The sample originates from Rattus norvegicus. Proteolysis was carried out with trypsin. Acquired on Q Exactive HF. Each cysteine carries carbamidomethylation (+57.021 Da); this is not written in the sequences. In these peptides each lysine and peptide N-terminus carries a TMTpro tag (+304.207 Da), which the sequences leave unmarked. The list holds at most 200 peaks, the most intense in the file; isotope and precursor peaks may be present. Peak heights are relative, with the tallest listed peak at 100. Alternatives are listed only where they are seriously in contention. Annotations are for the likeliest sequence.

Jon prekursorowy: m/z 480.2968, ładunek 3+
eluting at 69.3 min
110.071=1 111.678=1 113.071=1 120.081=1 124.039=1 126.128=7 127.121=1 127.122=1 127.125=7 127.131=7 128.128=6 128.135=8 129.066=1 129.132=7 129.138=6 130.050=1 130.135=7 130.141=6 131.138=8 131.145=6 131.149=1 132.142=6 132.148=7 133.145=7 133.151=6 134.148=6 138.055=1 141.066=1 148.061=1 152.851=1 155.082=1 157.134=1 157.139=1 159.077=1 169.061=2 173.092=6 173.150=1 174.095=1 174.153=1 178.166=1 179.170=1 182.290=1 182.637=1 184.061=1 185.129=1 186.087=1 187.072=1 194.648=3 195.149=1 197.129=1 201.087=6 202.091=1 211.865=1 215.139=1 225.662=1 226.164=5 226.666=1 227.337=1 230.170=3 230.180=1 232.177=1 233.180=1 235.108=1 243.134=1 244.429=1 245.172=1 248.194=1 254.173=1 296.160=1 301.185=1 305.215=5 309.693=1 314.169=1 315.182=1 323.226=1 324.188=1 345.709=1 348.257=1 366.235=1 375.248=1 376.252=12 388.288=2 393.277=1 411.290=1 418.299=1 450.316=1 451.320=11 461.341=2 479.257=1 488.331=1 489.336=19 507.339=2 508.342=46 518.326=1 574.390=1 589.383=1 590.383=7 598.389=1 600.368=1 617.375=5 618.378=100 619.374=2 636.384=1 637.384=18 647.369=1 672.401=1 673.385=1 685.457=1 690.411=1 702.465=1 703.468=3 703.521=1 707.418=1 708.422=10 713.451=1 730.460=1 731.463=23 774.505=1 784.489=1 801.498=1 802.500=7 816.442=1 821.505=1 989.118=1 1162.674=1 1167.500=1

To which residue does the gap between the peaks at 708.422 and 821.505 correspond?
They sit 113.083 apart, and that matches leucine or isoleucine (L/I) (residue mass 113.084).

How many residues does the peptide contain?
It contains 8 residues.

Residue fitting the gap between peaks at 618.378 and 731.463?
The two peaks differ by 113.085; this matches leucine or isoleucine (L/I), residue mass 113.084.

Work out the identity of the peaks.
ion	m/z
reporter ion	126.13
reporter ion	127.12
reporter ion	127.12
reporter ion	127.13
reporter ion	127.13
reporter ion	128.13
reporter ion	128.14
reporter ion	129.13
reporter ion	129.14
reporter ion	130.14
reporter ion	130.14
reporter ion	131.14
reporter ion	131.15
reporter ion	131.15
reporter ion	132.14
reporter ion	132.15
reporter ion	133.15
reporter ion	133.15
reporter ion	134.15
internal-IA-CO	157.13
internal-EG-CO	159.08
internal-EG-H2O	169.06
internal-AE-CO	173.09
internal-AE-CO iso1	174.10
internal-IA	185.13
internal-EG	187.07
internal-AE	201.09
internal-AE iso1	202.09
internal-LE-CO	215.14
y1^2	226.16
y1^2 iso1	226.67
internal-LE	243.13
internal-EIA-H2O	296.16
intact tag	305.22
internal-EIA	314.17
y4-H2O^2	345.71
a1	348.26
b1	376.25
y1	451.32
a2	461.34
b2	489.34
y2	508.34
a3	590.38
b3-H2O	600.37
b3	618.38
y3-H2O	619.37
y3	637.38
y4-H2O	690.41
a4	703.47
y4	708.42
b4-H2O	713.45
b4	731.46
a5	774.51
b5-H2O	784.49
b5	802.50
y5	821.51

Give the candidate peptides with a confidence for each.
ALEIAEGK
Confidence: confident, 99%
Next best: -

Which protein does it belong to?
Glycogen debranching enzyme (Agl, A6HVA9), residues 1400 to 1407.

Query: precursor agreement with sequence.
-0.2 ppm, based on a calculated m/z of 480.2969.

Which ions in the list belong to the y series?
y1, y2, y3, y4 and y5.